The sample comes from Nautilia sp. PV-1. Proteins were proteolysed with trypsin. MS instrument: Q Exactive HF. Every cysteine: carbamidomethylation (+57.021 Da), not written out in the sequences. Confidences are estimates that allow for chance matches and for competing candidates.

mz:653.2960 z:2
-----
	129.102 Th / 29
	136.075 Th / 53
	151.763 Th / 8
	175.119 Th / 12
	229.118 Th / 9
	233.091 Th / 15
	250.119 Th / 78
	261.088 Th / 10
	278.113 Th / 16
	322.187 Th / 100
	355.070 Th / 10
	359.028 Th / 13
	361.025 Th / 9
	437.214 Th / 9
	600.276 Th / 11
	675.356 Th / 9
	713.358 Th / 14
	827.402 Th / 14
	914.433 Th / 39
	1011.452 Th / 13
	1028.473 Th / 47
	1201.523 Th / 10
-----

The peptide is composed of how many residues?
The peptide is 10 residues long.

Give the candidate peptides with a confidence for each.
NYNSNIYDFR (very strong)

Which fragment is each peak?
175.12: y1+ | 322.19: y2+ | 437.21: y3+ | 600.28: y4+ | 713.36: y5+ | 827.40: y6+ | 914.43: y7+ | 1028.47: y8+ | 278.11: b2+ | 1011.45: y8-NH3+ | 261.09: b2-NH3+ | 250.12: a2+ | 136.08: immonium Y

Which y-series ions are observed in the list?
y1, y2, y3, y4, y5, y6, y7 and y8.

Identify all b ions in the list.
b2.

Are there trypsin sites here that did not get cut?
Zero.